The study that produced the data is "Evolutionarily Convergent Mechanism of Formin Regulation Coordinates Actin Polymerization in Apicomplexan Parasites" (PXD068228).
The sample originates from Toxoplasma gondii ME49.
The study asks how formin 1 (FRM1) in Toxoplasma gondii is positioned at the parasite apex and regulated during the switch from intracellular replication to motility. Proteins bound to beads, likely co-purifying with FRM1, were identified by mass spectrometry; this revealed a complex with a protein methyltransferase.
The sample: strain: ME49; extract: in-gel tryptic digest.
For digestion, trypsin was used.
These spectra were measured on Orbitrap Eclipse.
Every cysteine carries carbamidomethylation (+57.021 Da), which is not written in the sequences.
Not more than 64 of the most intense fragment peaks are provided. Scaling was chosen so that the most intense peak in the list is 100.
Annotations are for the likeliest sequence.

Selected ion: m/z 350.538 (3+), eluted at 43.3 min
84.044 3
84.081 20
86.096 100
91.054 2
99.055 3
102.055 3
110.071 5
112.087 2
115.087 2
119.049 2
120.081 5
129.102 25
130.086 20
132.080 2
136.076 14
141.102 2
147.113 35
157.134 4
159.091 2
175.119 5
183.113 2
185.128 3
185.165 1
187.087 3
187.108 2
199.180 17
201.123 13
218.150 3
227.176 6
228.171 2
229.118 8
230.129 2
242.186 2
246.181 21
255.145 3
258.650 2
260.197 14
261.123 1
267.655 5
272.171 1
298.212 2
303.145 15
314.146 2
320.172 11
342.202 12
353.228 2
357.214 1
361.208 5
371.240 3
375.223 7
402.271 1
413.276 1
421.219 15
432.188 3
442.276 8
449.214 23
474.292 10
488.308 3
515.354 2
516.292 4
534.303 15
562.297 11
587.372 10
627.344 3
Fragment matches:
mz,ion
86.096,Imm-L/I
147.113,y1
129.102,y1-H2O
449.214,b3
84.081,Imm-K-NH3
130.086,y1-NH3
199.180,internal-LI-CO
421.219,a3
534.303,a4
303.145,b2-NH3
260.197,y2
136.076,Imm-Y
201.123,internal-ID-CO
342.202,internal-LID
320.172,b2
562.297,b4
229.118,internal-ID
375.223,y3
227.176,internal-LI
84.044,Imm-E-H2O
102.055,Imm-E
488.308,y4
432.188,b3-NH3
242.186,y2-H2O
112.087,Imm-R-NH3
357.214,y3-H2O
Assignment: YRELIDLK (confidence 99%)
Modifications: none
Formula: C48H80N12O14
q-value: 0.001
Organism: Toxoplasma gondii